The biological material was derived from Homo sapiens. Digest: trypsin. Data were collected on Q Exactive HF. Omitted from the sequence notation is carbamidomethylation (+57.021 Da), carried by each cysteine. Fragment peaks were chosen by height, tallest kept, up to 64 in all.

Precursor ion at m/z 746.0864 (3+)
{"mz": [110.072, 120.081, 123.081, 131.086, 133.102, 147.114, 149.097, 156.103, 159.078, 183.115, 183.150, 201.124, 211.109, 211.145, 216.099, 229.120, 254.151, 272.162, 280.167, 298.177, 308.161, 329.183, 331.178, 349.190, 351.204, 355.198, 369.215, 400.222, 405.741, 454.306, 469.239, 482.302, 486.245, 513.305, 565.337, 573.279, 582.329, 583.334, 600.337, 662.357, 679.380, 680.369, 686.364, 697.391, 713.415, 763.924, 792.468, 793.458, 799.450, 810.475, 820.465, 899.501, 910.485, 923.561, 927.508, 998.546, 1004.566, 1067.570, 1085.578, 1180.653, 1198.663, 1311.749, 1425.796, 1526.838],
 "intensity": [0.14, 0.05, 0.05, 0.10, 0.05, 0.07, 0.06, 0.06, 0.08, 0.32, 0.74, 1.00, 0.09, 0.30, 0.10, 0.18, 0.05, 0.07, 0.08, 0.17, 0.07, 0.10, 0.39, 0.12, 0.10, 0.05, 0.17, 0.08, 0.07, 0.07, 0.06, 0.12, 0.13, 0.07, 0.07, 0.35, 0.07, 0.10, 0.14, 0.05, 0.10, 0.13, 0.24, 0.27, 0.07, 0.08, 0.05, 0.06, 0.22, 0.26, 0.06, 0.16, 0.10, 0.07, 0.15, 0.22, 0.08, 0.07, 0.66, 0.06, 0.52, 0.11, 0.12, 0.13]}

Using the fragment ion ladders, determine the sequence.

Converting the precursor at m/z 746.0864 (3+) to neutral mass gives 2235.237 Da.

y ions in order from the C-terminus, measured from water plus a proton (19.018):
y1 147.114: +128.096 = K
y? 349.190: +202.076 = a gap (could be A + M, or D + S, or T + T, in either order)
y? 486.245: +137.055 = H
y? 573.279: +87.034 = S
y? 686.364: +113.085 = L/I
y? 799.450: +113.086 = L/I
y? 927.508: +128.058 = Q
y? 998.546: +71.038 = A
y? 1085.578: +87.032 = S
y? 1198.663: +113.085 = L/I
y? 1311.749: +113.086 = L/I
y? 1425.796: +114.047 = N
y? 1526.838: +101.042 = T
MH+ minus the last y ion: 709.41 = a gap, left open

What the steps support is {709.41}TNLLSAQLLSH{202.076}K; they leave the rest open. Mass does not tell L from I, so L stands for either.

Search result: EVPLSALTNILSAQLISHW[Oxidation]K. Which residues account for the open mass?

709.41 Da is EVPLSAL, whose residues add up to 709.401.
202.076 Da is W[Oxidation], whose residues add up to 202.074.
Whole peptide: calculated 2235.226 Da, measured 2235.237.

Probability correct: 90%
Identified fragments: immonium H at 110.072, y1 at 147.114, int SA at 159.078, int PL-CO at 183.150, a2 at 201.124, b2-H2O at 211.109, int PL at 211.145, int TN at 216.099, b2 at 229.120, int LSA-H2O at 254.151, int LSA at 272.162, a3 at 298.177, b3-H2O at 308.161, int LTN at 329.183, y2-H2O at 331.178, y2 at 349.190, int PLSA at 369.215, int ALTN at 400.222, int PLSAL at 482.302, y3 at 486.245, y4 at 573.279, y5 at 686.364, y13^2 at 763.924, y6 at 799.450, y14^2 at 820.465, y16^2 at 899.501, y7-NH3 at 910.485, y7 at 927.508, y8 at 998.546, y18^2 at 1004.566, y9-H2O at 1067.570, y9 at 1085.578, y10-H2O at 1180.653, y10 at 1198.663, y11 at 1311.749, y12 at 1425.796, y13 at 1526.838